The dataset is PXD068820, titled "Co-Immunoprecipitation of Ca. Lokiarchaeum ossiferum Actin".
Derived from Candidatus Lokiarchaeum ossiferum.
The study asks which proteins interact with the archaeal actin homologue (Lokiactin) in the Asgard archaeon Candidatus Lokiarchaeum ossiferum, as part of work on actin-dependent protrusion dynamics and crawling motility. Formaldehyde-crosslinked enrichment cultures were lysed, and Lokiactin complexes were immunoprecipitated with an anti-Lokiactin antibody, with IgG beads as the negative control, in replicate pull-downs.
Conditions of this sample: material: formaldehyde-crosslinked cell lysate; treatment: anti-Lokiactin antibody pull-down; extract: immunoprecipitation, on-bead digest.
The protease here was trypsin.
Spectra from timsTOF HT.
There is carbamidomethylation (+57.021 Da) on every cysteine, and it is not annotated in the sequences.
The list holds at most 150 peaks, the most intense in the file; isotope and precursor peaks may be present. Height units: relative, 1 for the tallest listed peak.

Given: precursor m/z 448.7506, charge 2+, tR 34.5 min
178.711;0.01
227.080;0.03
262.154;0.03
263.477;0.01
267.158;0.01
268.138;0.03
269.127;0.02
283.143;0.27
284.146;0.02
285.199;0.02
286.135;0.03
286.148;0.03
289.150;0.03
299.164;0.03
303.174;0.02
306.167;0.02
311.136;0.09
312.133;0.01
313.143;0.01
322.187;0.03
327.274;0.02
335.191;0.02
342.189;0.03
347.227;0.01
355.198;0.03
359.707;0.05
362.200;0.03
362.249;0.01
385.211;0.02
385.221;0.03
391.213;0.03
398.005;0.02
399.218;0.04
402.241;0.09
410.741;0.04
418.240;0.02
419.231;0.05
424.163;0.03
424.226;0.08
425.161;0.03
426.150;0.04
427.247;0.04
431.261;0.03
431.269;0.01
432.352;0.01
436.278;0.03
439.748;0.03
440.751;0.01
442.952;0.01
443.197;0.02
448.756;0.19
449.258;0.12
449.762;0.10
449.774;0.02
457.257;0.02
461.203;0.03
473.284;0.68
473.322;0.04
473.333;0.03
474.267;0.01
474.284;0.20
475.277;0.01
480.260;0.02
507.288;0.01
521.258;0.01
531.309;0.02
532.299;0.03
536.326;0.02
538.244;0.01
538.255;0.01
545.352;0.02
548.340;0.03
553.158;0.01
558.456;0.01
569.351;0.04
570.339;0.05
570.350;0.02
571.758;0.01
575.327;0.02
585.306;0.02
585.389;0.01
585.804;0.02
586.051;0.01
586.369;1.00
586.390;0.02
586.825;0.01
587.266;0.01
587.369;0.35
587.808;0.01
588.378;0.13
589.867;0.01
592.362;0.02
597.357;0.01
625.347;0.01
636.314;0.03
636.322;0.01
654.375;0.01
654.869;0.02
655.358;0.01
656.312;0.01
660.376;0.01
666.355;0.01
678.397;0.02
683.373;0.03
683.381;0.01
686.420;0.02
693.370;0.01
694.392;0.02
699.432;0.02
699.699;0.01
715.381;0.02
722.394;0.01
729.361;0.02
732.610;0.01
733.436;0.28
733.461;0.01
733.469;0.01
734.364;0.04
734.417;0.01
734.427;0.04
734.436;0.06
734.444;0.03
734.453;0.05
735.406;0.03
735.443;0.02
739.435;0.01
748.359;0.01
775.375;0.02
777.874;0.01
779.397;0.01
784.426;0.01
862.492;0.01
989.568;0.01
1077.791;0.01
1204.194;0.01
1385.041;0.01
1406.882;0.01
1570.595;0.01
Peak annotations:
  283.143 a2
  284.146 a2 13C
  286.148 y2-17
  303.174 y2
  311.136 b2
  385.221 y3-17
  402.241 y3
  424.226 b3
  431.269 int(FIAV)
  439.748 parent-18^2
  448.756 parent^2
  449.258 parent^2 13C
  449.762 parent^2 13C2
  473.284 y4
  569.351 y5-17
  570.350 y5-17 13C
  586.369 y5
  694.392 a6
  722.394 b6
  733.436 y6
Peptide: YFIAVQR
P(correct): 99%
Modifications: none | Elemental formula: C43H65N11O10 | Monoisotopic mass: 895.4916 Da | Bond coverage: 6 of 6 | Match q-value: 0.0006 | Source protein: Glutamate dehydrogenase (NEF87_004432, A0ABY6HZ48) | Location: 400-406 | Organism: Candidatus Lokiarchaeum | Precursor neutral mass: 895.487 Da | Residues whose order the peaks leave open: none